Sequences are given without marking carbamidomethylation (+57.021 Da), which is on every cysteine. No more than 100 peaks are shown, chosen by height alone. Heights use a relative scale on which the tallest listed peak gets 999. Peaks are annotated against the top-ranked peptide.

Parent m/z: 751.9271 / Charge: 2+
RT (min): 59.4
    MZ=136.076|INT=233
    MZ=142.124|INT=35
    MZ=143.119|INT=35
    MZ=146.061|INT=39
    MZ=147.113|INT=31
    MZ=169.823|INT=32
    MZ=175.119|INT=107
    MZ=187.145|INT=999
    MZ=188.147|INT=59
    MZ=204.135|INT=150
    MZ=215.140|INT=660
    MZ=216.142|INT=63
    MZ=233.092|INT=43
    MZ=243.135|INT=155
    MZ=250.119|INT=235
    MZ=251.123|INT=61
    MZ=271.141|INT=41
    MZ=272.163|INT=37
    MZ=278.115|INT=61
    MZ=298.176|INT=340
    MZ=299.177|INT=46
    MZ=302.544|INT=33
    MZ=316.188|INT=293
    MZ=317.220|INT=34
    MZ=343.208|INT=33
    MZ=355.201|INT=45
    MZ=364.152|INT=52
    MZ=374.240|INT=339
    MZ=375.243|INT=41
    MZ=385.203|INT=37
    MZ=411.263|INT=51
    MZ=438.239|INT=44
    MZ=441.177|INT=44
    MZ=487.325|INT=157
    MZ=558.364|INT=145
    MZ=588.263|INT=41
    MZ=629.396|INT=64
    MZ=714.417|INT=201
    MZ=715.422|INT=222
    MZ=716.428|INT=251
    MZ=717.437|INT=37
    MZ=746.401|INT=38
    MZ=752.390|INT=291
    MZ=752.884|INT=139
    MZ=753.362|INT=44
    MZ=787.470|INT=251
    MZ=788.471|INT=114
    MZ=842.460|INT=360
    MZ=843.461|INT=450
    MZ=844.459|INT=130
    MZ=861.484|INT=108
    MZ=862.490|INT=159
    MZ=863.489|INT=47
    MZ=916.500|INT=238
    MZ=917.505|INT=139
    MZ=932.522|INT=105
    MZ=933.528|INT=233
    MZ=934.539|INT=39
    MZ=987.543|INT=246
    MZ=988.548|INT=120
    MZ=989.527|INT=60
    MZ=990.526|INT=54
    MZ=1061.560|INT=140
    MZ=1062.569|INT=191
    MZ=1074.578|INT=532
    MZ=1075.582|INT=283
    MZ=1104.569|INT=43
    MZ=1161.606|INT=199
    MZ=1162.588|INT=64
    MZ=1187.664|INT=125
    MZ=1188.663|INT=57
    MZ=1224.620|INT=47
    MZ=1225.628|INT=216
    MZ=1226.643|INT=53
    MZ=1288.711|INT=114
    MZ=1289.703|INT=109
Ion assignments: 147.113 = y1; 204.135 = y2; 317.220 = y3; 374.240 = y4; 487.325 = y5; 558.364 = y6; 629.396 = y7; 716.428 = y8; 787.470 = y9; 916.500 = y10; 987.543 = y11; 1074.578 = y12; 1187.664 = y13; 1288.711 = y14; 215.140 = b2; 316.188 = b3; 298.176 = b3-H2O; 411.263 = b4-H2O; 187.145 = a2; 272.163 = internal-LSA; 188.147 = a2 M+1; 216.142 = b2 M+1; 299.177 = b3-H2O M+1; 375.243 = y4 M+1; 717.437 = y8 M+1; 788.471 = y9 M+1; 917.505 = y10 M+1; 988.548 = y11 M+1; 1075.582 = y12 M+1; 1188.663 = y13 M+1; 1289.703 = y14 M+1
Proposed sequence: TITLSAEASAAIGLGK
Probability: 99%
Lower-ranked matches: nothing close
Modified residues: none
Elemental formula: C65H115N17O23
Monoisotopic mass: 1501.8352 Da
Error: +3.0 ppm
Explained intensity: 55%
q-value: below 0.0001
Protein match: Uncharacterized protein (BruAb1_1798, Q57B70)
Protein positions: 1054-1069
Observed mass: 1501.840 Da
Stretches of unproven order: T1-I2

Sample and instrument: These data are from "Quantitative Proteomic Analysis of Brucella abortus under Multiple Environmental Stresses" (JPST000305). Taxonomy: Brucella abortus. Recorded for this sample: strain: 104-M; material: cells. Enzymatic digestion was performed using trypsin. What were the spectra measured on? Q Exactive.